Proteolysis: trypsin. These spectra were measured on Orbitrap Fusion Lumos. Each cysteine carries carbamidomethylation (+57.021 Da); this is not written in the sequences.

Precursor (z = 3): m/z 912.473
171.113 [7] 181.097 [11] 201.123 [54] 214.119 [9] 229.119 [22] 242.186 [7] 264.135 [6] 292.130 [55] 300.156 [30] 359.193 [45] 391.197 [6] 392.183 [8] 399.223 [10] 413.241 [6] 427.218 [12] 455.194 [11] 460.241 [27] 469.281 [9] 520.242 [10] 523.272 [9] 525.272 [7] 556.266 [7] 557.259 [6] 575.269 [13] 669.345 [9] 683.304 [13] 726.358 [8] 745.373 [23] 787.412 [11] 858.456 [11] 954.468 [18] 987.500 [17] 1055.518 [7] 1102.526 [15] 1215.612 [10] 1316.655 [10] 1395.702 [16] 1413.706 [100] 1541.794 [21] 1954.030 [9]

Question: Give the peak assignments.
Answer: 171.113 (int LG) | 201.123 (a2) | 229.119 (b2) | 242.186 (int IK) | 264.135 (int YQ-CO) | 292.130 (int YQ) | 300.156 (int LGE) | 359.193 (y3) | 391.197 (int QYV) | 392.183 (b3) | 399.223 (int VLGE) | 413.241 (int LGEI) | 427.218 (int PTLD) | 455.194 (int YQY) | 460.241 (y4) | 520.242 (b4) | 556.266 (int PTLDE) | 557.259 (y5-H2O) | 575.269 (y5) | 669.345 (int PTLDEL) | 683.304 (b5) | 745.373 (y7) | 858.456 (y8) | 987.500 (y9) | 1102.526 (y10) | 1215.612 (y11) | 1316.655 (y12) | 1395.702 (y13-H2O) | 1413.706 (y13) | 1541.794 (y14) | 1954.030 (y18)

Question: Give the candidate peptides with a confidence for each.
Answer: DIYQYVLGEIKPTLDELGIDTPDK
Est. probability: 0.99

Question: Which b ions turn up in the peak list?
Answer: b2, b3, b4 and b5.

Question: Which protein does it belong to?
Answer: Cytochrome c oxidase subunit 5A, mitochondrial (g.8202, A0A1B6EWA9, Cuerna arida), residues 112 to 135.

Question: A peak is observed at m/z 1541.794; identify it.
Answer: m/z: 1541.794 | Ion: y14 | Description: the last 14 residues (KPTLDELGIDTPDK), charge 1+

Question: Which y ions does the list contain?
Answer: y3, y4, y5, y7, y8, y9, y10, y11, y12, y13, y14 and y18.